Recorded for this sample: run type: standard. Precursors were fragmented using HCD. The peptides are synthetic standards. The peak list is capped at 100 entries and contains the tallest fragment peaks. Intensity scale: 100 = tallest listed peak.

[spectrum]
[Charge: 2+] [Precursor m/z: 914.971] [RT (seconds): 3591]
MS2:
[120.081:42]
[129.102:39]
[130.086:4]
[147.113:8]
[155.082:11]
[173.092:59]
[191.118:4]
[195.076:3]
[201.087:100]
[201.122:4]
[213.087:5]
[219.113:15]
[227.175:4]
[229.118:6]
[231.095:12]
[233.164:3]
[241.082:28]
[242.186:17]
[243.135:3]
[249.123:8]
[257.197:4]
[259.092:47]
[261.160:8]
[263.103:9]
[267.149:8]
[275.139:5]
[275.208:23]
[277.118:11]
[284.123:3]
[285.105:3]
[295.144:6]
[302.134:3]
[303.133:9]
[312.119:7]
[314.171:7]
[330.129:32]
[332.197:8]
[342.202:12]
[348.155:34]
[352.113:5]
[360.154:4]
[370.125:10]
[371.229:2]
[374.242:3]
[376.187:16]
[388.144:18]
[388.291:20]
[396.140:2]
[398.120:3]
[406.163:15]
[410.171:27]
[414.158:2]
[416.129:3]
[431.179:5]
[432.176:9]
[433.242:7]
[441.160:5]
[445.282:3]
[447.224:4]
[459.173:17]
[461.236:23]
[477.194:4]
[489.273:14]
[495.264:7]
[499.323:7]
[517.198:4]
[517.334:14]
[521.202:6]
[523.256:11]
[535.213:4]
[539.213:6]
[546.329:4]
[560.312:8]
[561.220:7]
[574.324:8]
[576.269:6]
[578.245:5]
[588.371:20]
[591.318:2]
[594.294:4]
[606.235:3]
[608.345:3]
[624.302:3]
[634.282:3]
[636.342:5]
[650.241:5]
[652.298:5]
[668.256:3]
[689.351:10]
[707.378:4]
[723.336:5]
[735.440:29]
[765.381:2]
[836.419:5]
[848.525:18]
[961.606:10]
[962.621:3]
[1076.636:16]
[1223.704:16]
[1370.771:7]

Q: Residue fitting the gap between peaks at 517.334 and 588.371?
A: Observed 71.037, residue mass 71.037, matched to alanine (A).

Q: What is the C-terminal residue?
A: That is lysine (K).

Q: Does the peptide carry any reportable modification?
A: No reportable modification.

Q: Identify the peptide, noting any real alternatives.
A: AEEEFFDIIFAELKK [99%]

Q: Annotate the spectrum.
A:
120.081	immonium F
129.102	y(1)-H2O
130.086	y(1)-NH3
147.113	y(1)
173.092	a(2)
191.118	internal-FA-CO
201.087	b(2)
201.122	internal-DI-CO
219.113	internal-FA
227.175	internal-II
229.118	internal-DI
233.164	internal-IF-CO
241.082	internal-EE-H2O
242.186	internal-LK
243.135	internal-EL
249.123	internal-EF-CO
257.197	y(2)-H2O
259.092	internal-EE
261.160	internal-IF
263.103	internal-FD
267.149	internal-FF-CO
275.208	y(2)
277.118	internal-EF
295.144	internal-FF
302.134	a(3)
312.119	b(3)-H2O
314.171	internal-AEL
330.129	b(3)
332.197	internal-IFA
342.202	internal-DII
348.155	internal-FAE
371.229	internal-ELK
374.242	internal-IIF
376.187	internal-FDI
388.291	y(3)
406.163	internal-EEF
410.171	internal-FFD
431.179	a(4)
441.160	b(4)-H2O
445.282	internal-IIFA
459.173	b(4)
461.236	internal-IFAE
489.273	internal-FDII
499.323	y(4)-H2O
517.334	y(4)
523.256	internal-FFDI
539.213	internal-EFFD
578.245	a(5)
588.371	y(5)
606.235	b(5)
735.440	y(6)
848.525	y(7)
961.606	y(8)
1076.636	y(9)
1223.704	y(10)
1370.771	y(11)

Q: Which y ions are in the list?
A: y1, y2, y3, y4, y5, y6, y7, y8, y9, y10 and y11.